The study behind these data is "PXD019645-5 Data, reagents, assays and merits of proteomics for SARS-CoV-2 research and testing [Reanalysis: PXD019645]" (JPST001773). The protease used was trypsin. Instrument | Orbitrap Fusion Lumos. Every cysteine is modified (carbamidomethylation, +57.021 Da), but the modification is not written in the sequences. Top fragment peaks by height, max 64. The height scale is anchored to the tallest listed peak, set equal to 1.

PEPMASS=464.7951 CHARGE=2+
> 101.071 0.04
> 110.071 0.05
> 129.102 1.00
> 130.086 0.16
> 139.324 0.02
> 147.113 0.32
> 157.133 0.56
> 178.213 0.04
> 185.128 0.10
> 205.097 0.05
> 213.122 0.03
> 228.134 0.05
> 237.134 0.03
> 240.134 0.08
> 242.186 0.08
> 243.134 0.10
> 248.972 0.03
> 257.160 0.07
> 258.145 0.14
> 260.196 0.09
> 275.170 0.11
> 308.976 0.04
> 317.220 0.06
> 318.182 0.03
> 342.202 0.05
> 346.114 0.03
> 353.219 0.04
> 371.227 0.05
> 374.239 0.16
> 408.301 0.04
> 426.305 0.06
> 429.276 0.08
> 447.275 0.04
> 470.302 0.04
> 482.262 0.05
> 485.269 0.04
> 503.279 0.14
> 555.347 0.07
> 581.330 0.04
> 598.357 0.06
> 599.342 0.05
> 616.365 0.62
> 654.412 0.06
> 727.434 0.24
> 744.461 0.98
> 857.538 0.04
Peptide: KIALEVQK
Confidence in the match: 0.99
PTMs: none | Monoisotopic mass: 927.5753 Da | Share of listed intensity explained: 51% | Cleavages seen: 6 of 7 | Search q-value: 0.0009 | Observed mass: 927.576 Da | Residues whose order the peaks leave open: K1-I2
Explained peaks: {"101.071": "immonium Q", "129.102": "y1-H2O", "130.086": "y1-NH3", "147.113": "y1", "242.186": "b2", "257.160": "y2-H2O", "258.145": "y2-NH3", "275.170": "y2", "342.202": "internal LEV", "374.239": "y3", "426.305": "b4", "485.269": "y4-H2O", "503.279": "y4", "555.347": "b5", "598.357": "y5-H2O", "599.342": "y5-NH3", "616.365": "y5", "654.412": "b6"}